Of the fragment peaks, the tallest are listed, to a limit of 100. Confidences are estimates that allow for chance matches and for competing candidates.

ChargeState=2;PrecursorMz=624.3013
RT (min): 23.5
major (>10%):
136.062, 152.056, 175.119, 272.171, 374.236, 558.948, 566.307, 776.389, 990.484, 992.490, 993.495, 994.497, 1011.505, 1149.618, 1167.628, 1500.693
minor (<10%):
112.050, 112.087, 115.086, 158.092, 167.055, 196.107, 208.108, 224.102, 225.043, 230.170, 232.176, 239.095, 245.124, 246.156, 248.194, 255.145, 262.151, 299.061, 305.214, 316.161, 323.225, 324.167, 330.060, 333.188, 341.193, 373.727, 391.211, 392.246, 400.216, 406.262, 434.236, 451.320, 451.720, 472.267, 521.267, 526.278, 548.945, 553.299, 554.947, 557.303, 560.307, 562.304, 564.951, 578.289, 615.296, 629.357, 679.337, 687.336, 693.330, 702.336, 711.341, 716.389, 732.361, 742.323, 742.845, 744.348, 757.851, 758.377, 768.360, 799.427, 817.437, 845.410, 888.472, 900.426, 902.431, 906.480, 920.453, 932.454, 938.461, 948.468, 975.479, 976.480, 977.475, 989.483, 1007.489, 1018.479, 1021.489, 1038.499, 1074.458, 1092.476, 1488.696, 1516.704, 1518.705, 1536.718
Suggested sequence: (tmtpro)-S(ph)PTGSTASR
Match confidence: 90%
Calculated mass: 1246.5879 Da | Precursor mass error: +0.1 ppm | Intensity explained: 13% | Bond coverage: 8 of 8 | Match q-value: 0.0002 | Protein's organism: Mus musculus
What each peak is: [(112.087, "immonium R-NH3"), (158.092, "y1-NH3"), (175.119, "y1"), (245.124, "y2-NH3"), (262.151, "y2"), (305.214, "intact tag"), (316.161, "y3-NH3"), (333.188, "y3"), (434.236, "y4"), (521.267, "y5"), (578.289, "y6"), (615.296, "precursor-H2O++"), (629.357, "b4-H3PO4"), (679.337, "y7"), (716.389, "b5-H3PO4"), (758.377, "y8-H2O"), (776.389, "y8"), (817.437, "b6-H3PO4"), (888.472, "b7-H3PO4")]

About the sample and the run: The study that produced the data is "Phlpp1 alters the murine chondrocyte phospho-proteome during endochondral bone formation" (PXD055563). Sample species: Mus musculus. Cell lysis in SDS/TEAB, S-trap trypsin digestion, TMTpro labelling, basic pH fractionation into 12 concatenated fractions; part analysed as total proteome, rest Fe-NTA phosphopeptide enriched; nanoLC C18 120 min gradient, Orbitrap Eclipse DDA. Recorded for this sample: material: chondrocytes; extract: phosphopeptide enriched (Fe-NTA); fraction: 08. The digest was prepared with trypsin.